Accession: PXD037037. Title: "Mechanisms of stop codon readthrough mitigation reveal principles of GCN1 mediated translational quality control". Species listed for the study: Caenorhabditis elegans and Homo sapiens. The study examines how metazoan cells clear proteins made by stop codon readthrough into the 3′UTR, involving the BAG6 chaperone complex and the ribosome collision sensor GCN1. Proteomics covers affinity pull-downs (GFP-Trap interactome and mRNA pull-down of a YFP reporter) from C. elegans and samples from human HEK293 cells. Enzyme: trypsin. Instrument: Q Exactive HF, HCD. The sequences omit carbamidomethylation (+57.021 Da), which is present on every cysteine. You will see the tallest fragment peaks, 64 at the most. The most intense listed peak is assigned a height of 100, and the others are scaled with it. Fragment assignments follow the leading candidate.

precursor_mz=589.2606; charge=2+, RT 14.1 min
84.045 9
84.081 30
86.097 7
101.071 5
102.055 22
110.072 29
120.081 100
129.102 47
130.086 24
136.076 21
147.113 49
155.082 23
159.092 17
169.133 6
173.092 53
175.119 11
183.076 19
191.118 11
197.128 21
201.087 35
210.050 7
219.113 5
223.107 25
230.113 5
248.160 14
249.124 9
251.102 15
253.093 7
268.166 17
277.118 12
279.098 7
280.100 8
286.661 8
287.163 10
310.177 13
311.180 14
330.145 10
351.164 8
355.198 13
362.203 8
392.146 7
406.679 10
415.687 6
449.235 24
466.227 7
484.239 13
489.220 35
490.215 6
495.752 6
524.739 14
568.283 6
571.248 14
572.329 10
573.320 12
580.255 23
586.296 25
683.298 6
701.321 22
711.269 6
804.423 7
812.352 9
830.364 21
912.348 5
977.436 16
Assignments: y1 = 147.113, y2 = 248.160, y3 = 362.203, y4 = 449.235, y5 = 586.296, y6 = 701.321, y6²⁺ = 351.164, y7 = 830.364, y7²⁺ = 415.687, y8 = 977.436, y8²⁺ = 489.220, y9²⁺ = 524.739, b2 = 201.087, y1-H2O = 129.102, y1-NH3 = 130.086, y5-H2O = 568.283, y7-H2O = 812.352, y7-H2O²⁺ = 406.679, b2-H2O = 183.076, b3-H2O = 330.145, b6-H2O = 711.269, b8-H2O = 912.348, a1 = 102.055, a2 = 173.092, parent-H2O²⁺ = 580.255, int AF-CO = 191.118, int AF = 219.113, int FE-CO = 249.124, int DH = 253.093, int FE = 277.118, int FED = 392.146, Imm-E-H2O = 84.045, Imm-K-NH3 = 84.081, Imm-H = 110.072, Imm-F = 120.081
Proposed peptide: EAFEDHSNTK - almost certain
Mods: none
Precursor mass error: +1.6 ppm
Intensity explained: 69%
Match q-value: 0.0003
Protein match: EF-hand domain-containing protein (CELE_W09G12.7, O45198)
Organism: Caenorhabditis elegans